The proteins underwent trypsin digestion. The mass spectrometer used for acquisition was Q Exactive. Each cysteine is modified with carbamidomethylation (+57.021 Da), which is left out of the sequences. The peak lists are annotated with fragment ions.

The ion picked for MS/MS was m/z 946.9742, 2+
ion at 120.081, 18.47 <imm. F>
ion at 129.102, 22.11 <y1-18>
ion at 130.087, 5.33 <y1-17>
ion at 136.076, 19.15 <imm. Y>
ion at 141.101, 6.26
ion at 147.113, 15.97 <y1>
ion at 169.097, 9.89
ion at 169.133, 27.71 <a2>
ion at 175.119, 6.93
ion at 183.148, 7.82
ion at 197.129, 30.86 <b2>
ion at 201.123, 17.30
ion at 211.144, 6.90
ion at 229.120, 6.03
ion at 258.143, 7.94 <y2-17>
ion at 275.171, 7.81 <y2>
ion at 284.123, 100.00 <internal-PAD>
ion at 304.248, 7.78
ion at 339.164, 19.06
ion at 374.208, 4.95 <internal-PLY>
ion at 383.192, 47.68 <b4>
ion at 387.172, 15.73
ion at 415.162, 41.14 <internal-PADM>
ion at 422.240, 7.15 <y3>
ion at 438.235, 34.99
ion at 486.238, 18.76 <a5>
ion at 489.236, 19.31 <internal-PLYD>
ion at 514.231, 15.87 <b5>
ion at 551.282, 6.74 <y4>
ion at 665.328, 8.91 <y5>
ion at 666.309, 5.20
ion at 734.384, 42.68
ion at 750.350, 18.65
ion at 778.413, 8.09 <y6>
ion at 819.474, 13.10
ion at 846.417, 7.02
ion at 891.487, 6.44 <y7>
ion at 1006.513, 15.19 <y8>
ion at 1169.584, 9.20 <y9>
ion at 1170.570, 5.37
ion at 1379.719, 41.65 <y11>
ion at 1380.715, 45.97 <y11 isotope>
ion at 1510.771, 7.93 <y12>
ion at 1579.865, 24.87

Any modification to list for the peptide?
Modifications to report: none.

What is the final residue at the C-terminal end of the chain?
Lysine, symbol K.

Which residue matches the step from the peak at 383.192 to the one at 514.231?
A residue mass of 131.040, that of methionine (M), matches the observed gap of 131.039.

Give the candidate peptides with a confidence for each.
VPADMPLYDILNEFQK (confidence 99%)

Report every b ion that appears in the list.
b2, b4 and b5.